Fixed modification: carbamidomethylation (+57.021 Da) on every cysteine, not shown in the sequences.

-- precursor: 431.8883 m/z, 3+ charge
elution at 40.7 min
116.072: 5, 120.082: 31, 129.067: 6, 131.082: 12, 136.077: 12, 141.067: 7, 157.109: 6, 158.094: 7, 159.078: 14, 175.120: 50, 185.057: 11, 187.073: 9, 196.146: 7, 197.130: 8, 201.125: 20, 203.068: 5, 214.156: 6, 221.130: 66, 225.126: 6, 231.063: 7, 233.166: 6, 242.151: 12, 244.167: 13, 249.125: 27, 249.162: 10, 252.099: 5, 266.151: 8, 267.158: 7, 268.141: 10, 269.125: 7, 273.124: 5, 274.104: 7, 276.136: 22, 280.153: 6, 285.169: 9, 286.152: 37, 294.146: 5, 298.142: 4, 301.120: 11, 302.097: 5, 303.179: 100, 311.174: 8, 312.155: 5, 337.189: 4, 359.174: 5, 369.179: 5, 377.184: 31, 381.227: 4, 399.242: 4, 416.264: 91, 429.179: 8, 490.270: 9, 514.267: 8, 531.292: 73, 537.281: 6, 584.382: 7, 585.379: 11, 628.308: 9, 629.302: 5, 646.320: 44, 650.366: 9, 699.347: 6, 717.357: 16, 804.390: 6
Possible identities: {"TFQLSADDIQR": "near certain"}
PTMs: none | Theoretical neutral mass: 1292.6361 Da | Precursor mass error: +5.4 ppm | Source protein: Matrix metalloproteinase-26 (MMP26, Q9NRE1) | Protein's organism: Homo sapiens | Precursor neutral mass: 1292.643 Da
Annotated peaks:
120.08  immonium F
131.08  SA-CO internal
141.07  SA-H2O internal
157.11  y1-H2O
158.09  y1-NH3
159.08  SA internal
175.12  y1
187.07  AD internal
201.13  LS internal
203.07  DD-CO internal
214.16  QL-CO internal
221.13  a2
231.06  DD internal
242.15  QL internal
249.13  b2
266.15  y4(2+)
274.10  SAD internal
276.14  FQ internal
285.17  y2-H2O
286.15  y2-NH3
303.18  y2
359.17  b3-H2O
377.18  b3
399.24  y3-NH3
416.26  y3
490.27  b4
514.27  y4-NH3
531.29  y4
628.31  y5-H2O
646.32  y5
699.35  y6-H2O
717.36  y6
804.39  y7

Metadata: The sample was obtained from Homo sapiens. Proteins were digested with trypsin. Peptide fragmentation: HCD.